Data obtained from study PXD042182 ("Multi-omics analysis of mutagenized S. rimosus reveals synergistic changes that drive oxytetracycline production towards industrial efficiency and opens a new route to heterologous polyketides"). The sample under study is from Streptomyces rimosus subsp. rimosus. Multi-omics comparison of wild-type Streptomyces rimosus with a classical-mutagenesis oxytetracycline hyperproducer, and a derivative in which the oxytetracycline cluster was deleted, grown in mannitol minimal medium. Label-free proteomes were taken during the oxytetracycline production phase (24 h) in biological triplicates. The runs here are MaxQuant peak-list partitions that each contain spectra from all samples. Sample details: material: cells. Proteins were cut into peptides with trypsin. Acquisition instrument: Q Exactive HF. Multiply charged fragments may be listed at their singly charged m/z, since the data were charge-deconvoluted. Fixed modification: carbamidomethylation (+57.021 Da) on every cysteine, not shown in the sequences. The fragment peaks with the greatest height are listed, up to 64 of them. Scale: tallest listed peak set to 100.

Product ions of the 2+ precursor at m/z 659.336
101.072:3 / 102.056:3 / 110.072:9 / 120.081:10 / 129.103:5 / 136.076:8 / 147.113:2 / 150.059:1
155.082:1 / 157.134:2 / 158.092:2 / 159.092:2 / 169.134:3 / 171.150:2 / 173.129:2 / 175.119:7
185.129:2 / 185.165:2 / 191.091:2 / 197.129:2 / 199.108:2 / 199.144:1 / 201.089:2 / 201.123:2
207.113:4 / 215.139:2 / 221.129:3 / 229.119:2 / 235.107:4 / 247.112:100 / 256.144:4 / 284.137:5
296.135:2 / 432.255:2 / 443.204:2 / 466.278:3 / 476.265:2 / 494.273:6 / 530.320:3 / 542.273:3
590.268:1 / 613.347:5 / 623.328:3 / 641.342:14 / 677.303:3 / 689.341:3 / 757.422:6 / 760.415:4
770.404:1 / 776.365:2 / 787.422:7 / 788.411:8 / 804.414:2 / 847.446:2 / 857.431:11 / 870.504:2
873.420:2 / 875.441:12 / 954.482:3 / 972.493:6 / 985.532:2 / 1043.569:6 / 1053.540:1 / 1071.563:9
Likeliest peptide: VVGTHFFSPVPM
Reliability: secure
Modifications: none | Molecular formula: C63H92N14O15S | Theoretical neutral mass: 1316.6587 Da | Neutral mass: 1316.657 Da | Stretches of unproven order: G3-H5
Peak labels: 110.07 -> Imm-H | 120.08 -> Imm-F | 150.06 -> y1+ | 169.13 -> PV-CO internal | 171.15 -> a2+ | 197.13 -> PV internal | 199.14 -> b2+ | 207.11 -> FS-CO internal | 235.11 -> FS internal | 247.11 -> y2+ | 296.14 -> GTH internal | 443.20 -> GTHF internal | 466.28 -> a5+ | 476.27 -> b5-H2O+ | 494.27 -> b5+ | 613.35 -> a6+ | 623.33 -> b6-H2O+ | 641.34 -> b6+ | 760.42 -> a7+ | 770.40 -> b7-H2O+ | 788.41 -> b7+ | 847.45 -> a8+ | 857.43 -> b8-H2O+ | 875.44 -> b8+ | 954.48 -> b9-H2O+ | 972.49 -> b9+ | 1043.57 -> a10+ | 1071.56 -> b10+